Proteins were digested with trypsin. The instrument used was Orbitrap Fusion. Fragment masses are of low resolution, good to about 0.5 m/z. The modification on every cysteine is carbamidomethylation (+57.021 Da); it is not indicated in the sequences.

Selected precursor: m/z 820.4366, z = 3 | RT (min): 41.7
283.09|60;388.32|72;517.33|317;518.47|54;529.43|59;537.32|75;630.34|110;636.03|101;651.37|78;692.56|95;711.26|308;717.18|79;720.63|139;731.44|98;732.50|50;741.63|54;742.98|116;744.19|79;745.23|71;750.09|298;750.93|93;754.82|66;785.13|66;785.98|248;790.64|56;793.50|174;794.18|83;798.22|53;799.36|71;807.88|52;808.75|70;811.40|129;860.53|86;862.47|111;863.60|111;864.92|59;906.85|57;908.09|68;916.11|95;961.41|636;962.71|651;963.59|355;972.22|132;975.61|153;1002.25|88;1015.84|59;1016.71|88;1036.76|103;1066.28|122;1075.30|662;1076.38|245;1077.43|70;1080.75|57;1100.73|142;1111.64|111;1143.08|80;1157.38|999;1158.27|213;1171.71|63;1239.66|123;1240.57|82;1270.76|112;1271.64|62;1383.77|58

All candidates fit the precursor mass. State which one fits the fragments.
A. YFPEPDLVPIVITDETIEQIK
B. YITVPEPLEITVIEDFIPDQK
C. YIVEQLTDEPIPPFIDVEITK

Final answer: A, YFPEPDLVPIVITDETIEQIK. Matched b and y fragment ions: 16 for A, 1 for B and 4 for C.

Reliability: 99%
Assigned peaks: 388.32 y3; 517.33 y4; 630.34 y5; 731.44 y6; 860.53 y7; 975.61 y8; 750.09 y13^2+; 799.36 y14^2+; 1075.30 y19^2+; 537.32 b4; 862.47 b7; 961.41 b8; 1171.71 b10; 1270.76 b11; 1383.77 b12; 742.98 b13^2+; 864.92 b15^2+; 972.22 b17^2+; 1036.76 b18^2+; 1100.73 b19^2+; 1157.38 b20^2+; 790.64 y14-18^2+; 1066.28 y19-18^2+; 283.09 a2; 636.03 b11^2+ or y11-18^2+; 692.56 b12^2+ or y12-18^2+; 518.47 y4 13C; 732.50 y6 13C; 1271.64 b11 13C